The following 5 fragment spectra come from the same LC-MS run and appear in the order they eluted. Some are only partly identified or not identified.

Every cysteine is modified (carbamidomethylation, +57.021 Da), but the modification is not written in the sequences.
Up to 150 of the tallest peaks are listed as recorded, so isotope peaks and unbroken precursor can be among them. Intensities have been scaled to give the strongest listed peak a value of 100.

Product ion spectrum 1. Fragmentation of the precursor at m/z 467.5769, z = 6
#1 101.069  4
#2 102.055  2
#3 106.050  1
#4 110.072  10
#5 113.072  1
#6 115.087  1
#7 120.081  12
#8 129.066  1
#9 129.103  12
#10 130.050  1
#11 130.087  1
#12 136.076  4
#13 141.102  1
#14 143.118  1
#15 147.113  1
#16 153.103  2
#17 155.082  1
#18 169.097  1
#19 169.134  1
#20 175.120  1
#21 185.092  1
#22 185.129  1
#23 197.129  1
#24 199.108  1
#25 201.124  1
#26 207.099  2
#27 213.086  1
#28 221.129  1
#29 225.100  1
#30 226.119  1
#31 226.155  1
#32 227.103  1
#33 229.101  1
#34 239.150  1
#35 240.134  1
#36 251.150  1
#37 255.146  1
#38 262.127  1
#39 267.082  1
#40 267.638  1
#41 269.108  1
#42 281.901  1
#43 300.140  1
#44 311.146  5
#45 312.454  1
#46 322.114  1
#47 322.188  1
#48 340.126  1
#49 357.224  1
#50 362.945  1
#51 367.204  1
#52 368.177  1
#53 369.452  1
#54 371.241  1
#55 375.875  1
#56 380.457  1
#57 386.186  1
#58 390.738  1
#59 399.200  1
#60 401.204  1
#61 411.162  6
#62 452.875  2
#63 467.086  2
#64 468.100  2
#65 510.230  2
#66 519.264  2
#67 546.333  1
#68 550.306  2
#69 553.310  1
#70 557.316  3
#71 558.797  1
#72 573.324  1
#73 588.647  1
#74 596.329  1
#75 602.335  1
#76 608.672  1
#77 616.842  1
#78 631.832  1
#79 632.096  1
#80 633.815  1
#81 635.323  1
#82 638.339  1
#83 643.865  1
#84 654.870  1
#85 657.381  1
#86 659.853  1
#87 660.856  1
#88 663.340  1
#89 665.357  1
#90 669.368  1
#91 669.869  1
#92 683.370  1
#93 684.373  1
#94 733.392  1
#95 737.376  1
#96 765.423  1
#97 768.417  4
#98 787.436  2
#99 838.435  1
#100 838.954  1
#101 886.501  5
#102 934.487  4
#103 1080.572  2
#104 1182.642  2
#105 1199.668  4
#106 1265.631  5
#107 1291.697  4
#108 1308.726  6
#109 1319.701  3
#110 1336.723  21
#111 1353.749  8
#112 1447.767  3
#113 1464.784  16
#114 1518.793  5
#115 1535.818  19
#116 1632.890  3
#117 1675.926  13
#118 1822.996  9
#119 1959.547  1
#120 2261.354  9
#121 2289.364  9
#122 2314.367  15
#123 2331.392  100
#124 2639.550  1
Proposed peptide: KQKTQNFRPAHQAPMAQTTIHMVH
ID confidence: 90%
Elemental formula: C121H194N40O33S2
Taxon: Mus musculus
Ion assignments:
- y2, 255.15
- y3, 386.19
- y4²⁺, 262.13
- y6, 737.38
- y7, 838.44
- y9²⁺, 519.26
- y11, 1265.63
- b10, 1199.67
- b11, 1336.72
- b12, 1464.78
- b13, 1535.82
- b13²⁺, 768.42
- b14, 1632.89
- b15³⁺, 588.65
- y3-H2O, 368.18
- b2-H2O, 239.15
- b2-NH3, 240.13
- b2-H2O²⁺, 120.08
- b10-NH3, 1182.64
- b11-NH3, 1319.70
- b11-H2O²⁺, 659.85
- b12-NH3, 1447.77
- b13-NH3, 1518.79
- a11, 1308.73
- internal-APM, 300.14
- imm. H, 110.07

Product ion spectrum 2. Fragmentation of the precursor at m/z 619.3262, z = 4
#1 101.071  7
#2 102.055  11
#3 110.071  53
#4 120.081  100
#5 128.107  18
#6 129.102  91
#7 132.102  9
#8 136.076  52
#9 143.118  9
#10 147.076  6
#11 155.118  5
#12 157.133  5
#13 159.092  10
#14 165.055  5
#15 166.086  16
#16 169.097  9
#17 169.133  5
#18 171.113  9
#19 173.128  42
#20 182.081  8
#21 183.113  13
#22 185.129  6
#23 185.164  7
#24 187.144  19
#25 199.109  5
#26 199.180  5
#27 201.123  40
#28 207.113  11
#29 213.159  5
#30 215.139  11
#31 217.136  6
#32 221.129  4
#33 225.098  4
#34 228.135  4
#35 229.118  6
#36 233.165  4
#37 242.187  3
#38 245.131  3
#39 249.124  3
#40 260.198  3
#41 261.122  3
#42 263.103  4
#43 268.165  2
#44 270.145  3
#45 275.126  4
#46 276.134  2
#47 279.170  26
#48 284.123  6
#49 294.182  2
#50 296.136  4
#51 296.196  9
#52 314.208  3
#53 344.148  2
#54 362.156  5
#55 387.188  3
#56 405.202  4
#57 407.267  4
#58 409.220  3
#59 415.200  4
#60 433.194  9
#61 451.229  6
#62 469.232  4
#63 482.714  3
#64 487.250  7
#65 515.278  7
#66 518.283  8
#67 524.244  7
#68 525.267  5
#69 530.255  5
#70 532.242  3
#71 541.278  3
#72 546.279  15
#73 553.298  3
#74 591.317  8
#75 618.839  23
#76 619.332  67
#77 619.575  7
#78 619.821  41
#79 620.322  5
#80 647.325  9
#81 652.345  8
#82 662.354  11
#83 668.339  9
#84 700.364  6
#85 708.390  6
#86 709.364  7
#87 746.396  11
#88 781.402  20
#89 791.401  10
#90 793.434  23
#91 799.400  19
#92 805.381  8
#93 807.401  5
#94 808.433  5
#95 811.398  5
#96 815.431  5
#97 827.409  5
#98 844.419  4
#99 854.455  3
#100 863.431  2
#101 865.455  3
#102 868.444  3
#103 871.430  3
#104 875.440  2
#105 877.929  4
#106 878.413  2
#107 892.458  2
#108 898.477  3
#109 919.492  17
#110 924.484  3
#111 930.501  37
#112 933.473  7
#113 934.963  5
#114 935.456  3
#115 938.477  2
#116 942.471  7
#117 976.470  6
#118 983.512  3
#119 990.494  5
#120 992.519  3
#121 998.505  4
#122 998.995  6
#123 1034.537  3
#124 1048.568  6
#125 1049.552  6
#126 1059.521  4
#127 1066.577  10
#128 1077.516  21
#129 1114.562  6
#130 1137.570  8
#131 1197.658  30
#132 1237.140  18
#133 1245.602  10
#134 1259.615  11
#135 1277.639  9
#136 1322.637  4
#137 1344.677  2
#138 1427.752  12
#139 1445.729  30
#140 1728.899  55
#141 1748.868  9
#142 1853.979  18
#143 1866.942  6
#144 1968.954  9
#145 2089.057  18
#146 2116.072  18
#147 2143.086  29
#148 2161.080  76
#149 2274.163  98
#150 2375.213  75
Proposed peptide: VTLASHHPADFTPAVHASLDKFL
ID confidence: 50%
Also possible: VTLASHHPADFTPAVHASLDKFI (confidence 50%)
Ion assignments (first sequence):
- y1, 132.10
- y2, 279.17
- y3, 407.27
- y7, 793.43
- y8, 930.50
- y11, 1197.66
- y16, 1728.90
- y17²⁺, 933.47
- y18³⁺, 668.34
- y20, 2161.08
- y21, 2274.16
- y21²⁺, 1137.57
- y22, 2375.21
- b2, 201.12
- b3, 314.21
- b7, 746.40
- b12, 1277.64
- b14, 1445.73
- y13-H2O, 1427.75
- y17-H2O²⁺, 924.48
- y20-H2O, 2143.09
- b2-H2O, 183.11
- b3-H2O, 296.20
- b6-H2O, 591.32
- b12-H2O, 1259.62
- a2, 173.13
- internal-AV-CO, 143.12
- internal-LA-CO, 157.13
- internal-PA, 169.10
- internal-AV, 171.11
- internal-LA, 185.13
- internal-TL-CO, 187.14
- internal-TP, 199.11
- internal-TL, 215.14
- internal-FT-CO, 221.13
- internal-SH, 225.10
- internal-LD, 229.12
- internal-FT, 249.12
- internal-DF, 263.10
- internal-PAV, 268.17
- internal-TPA, 270.15
- internal-HH, 275.13
- internal-PAD, 284.12
- internal-ASH, 296.14
- internal-SHH-H2O, 344.15
- internal-SHH, 362.16
- internal-ASLD, 387.19
- internal-LASH, 409.22
- internal-ASHH, 433.19
- internal-PADFT, 532.24
- imm. H, 110.07
- imm. F, 120.08

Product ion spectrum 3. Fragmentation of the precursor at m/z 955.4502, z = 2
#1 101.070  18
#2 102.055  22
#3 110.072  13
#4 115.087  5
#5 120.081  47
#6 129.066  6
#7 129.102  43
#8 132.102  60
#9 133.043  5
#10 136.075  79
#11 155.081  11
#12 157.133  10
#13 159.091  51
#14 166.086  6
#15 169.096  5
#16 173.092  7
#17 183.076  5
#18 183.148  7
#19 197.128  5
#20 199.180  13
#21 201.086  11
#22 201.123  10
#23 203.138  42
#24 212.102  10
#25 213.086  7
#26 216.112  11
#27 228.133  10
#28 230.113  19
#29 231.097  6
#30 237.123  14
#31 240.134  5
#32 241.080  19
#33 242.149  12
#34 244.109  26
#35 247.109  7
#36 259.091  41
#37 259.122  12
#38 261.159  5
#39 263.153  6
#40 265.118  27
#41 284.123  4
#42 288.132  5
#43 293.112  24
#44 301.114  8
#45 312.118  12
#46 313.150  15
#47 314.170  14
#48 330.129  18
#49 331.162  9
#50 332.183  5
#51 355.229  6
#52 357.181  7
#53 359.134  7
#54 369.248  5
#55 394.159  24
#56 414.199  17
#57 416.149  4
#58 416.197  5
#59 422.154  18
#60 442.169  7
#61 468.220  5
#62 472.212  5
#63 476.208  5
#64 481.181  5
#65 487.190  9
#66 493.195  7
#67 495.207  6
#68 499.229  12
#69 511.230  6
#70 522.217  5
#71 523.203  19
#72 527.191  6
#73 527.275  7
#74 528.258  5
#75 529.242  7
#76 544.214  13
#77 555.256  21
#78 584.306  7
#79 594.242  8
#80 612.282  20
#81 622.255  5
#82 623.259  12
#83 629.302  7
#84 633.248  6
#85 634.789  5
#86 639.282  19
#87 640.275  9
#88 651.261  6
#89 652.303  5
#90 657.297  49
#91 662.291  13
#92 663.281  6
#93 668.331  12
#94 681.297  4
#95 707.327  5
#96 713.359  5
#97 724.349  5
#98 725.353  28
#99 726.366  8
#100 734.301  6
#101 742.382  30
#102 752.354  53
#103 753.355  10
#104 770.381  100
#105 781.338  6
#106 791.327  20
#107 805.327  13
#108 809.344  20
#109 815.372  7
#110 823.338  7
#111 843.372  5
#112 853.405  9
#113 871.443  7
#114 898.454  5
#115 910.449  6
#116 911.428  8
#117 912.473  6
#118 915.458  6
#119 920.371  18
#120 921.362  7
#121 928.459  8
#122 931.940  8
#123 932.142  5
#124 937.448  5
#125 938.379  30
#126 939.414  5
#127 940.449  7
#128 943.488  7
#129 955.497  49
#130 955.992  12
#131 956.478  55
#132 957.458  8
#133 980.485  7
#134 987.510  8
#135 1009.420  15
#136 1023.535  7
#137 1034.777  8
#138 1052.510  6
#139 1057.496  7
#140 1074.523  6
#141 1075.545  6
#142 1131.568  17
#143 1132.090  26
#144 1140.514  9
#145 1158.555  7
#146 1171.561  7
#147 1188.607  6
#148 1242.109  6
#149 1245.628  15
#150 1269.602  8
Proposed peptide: GWGDQLIWTQTYEEAL
ID confidence: 90%
Elemental formula: C88H124N20O28
Taxon: Mus musculus
Ion assignments:
- y1, 132.10
- y2, 203.14
- y3, 332.18
- y9, 1140.51
- b2, 244.11
- b5, 544.21
- b6, 657.30
- b7, 770.38
- y3-H2O, 314.17
- y6-H2O, 707.33
- b5-NH3, 527.19
- b6-H2O, 639.28
- b6-NH3, 640.28
- a2, 216.11
- a6, 629.30
- a7, 742.38
- internal-GDQ, 301.11
- internal-EEA-H2O, 312.12
- internal-TQT-H2O, 313.15
- internal-EEA, 330.13
- internal-TQT, 331.16
- internal-WGD, 359.13
- internal-TYE, 394.16
- internal-GDQL, 414.20
- internal-YEE, 422.15
- internal-WGDQ, 487.19
- internal-YEEA, 493.20
- internal-QTYE, 522.22
- internal-TYEE, 523.20
- imm. Q, 101.07
- imm. E, 102.06
- imm. Y, 136.08
- imm. W, 159.09

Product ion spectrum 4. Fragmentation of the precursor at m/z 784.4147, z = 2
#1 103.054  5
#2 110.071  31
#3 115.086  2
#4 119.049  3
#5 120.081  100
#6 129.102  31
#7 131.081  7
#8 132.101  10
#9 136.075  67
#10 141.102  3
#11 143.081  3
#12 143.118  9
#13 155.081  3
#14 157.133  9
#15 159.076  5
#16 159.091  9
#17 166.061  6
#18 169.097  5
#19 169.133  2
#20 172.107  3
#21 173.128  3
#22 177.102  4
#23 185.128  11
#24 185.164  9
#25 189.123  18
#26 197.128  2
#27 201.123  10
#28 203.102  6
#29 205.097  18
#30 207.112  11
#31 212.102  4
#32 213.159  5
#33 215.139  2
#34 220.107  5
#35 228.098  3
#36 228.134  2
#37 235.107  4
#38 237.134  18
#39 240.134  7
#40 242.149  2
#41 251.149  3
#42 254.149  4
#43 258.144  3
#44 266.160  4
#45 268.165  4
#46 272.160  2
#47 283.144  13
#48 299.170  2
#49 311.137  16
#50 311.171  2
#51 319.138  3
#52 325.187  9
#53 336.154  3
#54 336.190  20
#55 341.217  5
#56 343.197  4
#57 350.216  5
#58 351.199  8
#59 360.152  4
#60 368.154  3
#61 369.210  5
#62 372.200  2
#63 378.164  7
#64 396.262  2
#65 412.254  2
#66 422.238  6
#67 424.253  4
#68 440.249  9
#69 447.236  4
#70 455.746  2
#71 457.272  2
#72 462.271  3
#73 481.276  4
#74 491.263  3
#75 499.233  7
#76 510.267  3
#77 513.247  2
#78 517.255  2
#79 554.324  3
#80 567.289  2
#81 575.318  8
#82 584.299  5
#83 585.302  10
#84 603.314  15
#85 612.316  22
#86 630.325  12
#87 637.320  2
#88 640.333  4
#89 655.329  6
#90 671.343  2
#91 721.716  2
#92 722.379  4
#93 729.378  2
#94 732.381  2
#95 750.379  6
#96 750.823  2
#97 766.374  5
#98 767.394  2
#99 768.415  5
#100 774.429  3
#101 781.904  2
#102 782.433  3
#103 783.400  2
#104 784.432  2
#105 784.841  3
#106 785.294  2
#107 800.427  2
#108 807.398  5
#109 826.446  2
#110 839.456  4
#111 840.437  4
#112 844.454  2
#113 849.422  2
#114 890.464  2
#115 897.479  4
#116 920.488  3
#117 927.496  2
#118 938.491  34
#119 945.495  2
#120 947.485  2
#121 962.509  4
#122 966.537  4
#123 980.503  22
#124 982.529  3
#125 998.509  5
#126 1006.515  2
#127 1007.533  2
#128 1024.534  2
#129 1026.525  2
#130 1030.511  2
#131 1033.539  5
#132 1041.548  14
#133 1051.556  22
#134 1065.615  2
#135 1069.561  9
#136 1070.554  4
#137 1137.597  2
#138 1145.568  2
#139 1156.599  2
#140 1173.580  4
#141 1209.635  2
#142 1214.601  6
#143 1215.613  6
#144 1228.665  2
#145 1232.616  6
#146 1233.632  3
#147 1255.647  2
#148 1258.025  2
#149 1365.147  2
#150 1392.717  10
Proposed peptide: ALGTVGMPGLTAYFGL
ID confidence: 99%
Elemental formula: C73H114N16O20S
Taxon: Mus musculus
Ion assignments:
- y1, 132.10
- y2, 189.12
- y3, 336.19
- y6, 671.34
- y9, 938.49
- b2, 185.13
- b3, 242.15
- b4, 343.20
- b7, 630.33
- b10, 897.48
- b12, 1069.56
- b13, 1232.62
- y9-H2O, 920.49
- b4-H2O, 325.19
- b5-H2O, 424.25
- b6-H2O, 481.28
- b7-H2O, 612.32
- b9-H2O, 766.37
- b11-H2O, 980.50
- b12-H2O, 1051.56
- b13-H2O, 1214.60
- a2, 157.13
- internal-GT-CO, 131.08
- internal-PG, 155.08
- internal-GT, 159.08
- internal-TV-CO, 173.13
- internal-FG-CO, 177.10
- internal-LT-H2O, 197.13
- internal-TV, 201.12
- internal-FG, 205.10
- internal-AY-CO, 207.11
- internal-LT, 215.14
- internal-AY, 235.11
- internal-GTV-H2O, 240.13
- internal-LGT-H2O, 254.15
- internal-GTV, 258.14
- internal-PGL, 268.17
- internal-LGT, 272.16
- internal-YF-CO, 283.14
- internal-YF, 311.14
- internal-TAY, 336.15
- internal-PGLT, 369.21
- internal-PGLTA, 440.25
- internal-PGLTAY, 603.31
- imm. F, 120.08
- imm. Y, 136.08
- b13-H2O M+1, 1215.61

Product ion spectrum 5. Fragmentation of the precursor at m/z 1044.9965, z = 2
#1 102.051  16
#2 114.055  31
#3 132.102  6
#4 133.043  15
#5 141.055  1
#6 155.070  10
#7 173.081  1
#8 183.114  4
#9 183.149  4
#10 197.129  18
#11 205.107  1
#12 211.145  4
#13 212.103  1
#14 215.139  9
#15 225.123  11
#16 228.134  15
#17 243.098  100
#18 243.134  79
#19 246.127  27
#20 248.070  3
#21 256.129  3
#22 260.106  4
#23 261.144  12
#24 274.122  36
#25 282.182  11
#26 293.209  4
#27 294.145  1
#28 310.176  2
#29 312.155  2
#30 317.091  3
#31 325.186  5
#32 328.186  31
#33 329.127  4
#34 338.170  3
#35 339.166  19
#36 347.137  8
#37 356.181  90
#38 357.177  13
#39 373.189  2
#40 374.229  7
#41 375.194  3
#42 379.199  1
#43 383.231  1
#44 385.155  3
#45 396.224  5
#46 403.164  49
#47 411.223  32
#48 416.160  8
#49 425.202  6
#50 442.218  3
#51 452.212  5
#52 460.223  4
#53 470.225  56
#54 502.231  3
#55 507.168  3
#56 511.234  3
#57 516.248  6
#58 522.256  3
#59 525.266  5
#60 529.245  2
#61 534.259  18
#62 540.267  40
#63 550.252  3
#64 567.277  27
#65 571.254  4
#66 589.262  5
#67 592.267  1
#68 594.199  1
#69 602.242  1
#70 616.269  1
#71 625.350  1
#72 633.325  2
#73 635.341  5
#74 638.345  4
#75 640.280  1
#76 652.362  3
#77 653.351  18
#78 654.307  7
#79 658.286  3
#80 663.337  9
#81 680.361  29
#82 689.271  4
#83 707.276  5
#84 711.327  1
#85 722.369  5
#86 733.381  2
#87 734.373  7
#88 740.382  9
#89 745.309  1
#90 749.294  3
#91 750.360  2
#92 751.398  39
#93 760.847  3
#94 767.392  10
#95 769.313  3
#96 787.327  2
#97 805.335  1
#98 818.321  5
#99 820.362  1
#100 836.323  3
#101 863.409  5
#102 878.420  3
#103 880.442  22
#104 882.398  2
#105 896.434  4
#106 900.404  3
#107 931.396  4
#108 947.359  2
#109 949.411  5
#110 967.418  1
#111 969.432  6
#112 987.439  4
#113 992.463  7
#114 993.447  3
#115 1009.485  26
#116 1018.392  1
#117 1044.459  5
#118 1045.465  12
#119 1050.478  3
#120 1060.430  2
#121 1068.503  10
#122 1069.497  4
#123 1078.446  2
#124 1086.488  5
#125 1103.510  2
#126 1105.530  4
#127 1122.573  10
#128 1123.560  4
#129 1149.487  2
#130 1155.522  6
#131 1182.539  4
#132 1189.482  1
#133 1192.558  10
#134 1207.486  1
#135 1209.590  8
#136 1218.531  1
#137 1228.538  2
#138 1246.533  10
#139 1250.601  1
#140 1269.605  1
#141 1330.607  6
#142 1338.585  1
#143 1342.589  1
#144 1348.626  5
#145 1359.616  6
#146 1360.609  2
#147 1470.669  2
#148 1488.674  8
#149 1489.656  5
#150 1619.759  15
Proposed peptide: (ac)-AELNPLAEELSCSVCLEL
ID confidence: 99%
Elemental formula: C88H145N21O33S2
Taxon: Mus musculus
Ion assignments:
- y1, 132.10
- y2, 261.14
- y3, 374.23
- y4, 534.26
- y5, 633.33
- y8, 967.42
- y11, 1338.59
- y14, 1619.76
- b1, 114.06
- b2, 243.10
- b3, 356.18
- b4, 470.23
- b5, 567.28
- b6, 680.36
- b7, 751.40
- b8, 880.44
- b9, 1009.49
- b10, 1122.57
- b11, 1209.59
- y2-H2O, 243.13
- y4-H2O, 516.25
- y8-H2O, 949.41
- b3-H2O, 338.17
- b4-H2O, 452.21
- b5-NH3, 550.25
- b6-NH3, 663.34
- b7-H2O, 733.38
- b7-NH3, 734.37
- b8-NH3, 863.41
- b9-NH3, 992.46
- a3, 328.19
- a6, 652.36
- internal-PL-CO, 183.15
- internal-PL, 211.15
- internal-NP, 212.10
- internal-LN, 228.13
- internal-CL-CO, 246.13
- internal-SC, 248.07
- internal-VC, 260.11
- internal-CL, 274.12
- internal-PLA, 282.18
- internal-LNP, 325.19
- internal-CSV-H2O, 329.13
- internal-ELN-H2O, 339.17
- internal-CSV, 347.14
- internal-ELN, 357.18
- internal-VCL, 373.19
- internal-CLE-H2O, 385.16
- internal-NPLA, 396.22
- internal-CLE, 403.16
- internal-PLAE, 411.22
- internal-SVCL, 460.22
- internal-VCLE, 502.23
- internal-CSVC, 507.17
- internal-PLAEE, 540.27
- internal-PLAEEL, 653.35
- imm. C(cam), 133.04

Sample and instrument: Organism(s): Mus musculus. Sample details: extract: 80% acetonitrile supernatant, HLB solid phase extraction, reduced and alkylated peptides. No enzymatic digestion preceded the measurement of these peptides. Acquisition was done on Q Exactive.